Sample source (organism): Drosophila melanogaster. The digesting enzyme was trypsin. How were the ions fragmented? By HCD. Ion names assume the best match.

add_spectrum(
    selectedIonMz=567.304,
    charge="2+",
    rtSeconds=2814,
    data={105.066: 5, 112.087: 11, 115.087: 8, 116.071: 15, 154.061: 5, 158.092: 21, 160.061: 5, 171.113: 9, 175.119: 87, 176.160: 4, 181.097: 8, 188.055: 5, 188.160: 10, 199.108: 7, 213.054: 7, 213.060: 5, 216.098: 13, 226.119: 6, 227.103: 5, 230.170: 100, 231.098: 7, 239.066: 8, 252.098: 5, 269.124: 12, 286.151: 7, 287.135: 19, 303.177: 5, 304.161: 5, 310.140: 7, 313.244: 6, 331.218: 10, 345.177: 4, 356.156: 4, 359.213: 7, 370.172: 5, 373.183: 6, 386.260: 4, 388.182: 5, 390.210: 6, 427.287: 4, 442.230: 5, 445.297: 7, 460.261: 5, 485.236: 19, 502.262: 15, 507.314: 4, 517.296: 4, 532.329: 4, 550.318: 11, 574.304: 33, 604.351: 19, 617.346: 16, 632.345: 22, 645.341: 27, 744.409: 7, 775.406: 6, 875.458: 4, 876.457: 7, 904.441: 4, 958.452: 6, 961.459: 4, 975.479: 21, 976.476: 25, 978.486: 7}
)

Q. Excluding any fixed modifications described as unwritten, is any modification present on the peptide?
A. Yes, as follows: a TMT 6/10/11-plex tag on the N-terminus.

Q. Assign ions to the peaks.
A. {"175.119": "y1", "303.177": "y2", "390.210": "y3", "775.406": "y7", "359.213": "b1", "460.261": "b2", "574.304": "b3", "645.341": "b4", "744.409": "b5", "158.092": "y1-NH3", "286.151": "y2-NH3", "373.183": "y3-NH3", "331.218": "a1", "617.346": "a4", "269.124": "int(TNA-H2O)", "287.135": "int(TNA)", "112.087": "imm. R-NH3", "230.170": "tag ion"}

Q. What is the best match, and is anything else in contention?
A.
1. [TMT6plex]-ETNAVSQR	0.90

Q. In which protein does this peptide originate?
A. Zinc finger protein indra (indra, Q8IRH5), residues 316 to 323.

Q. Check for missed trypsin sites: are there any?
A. No missed sites.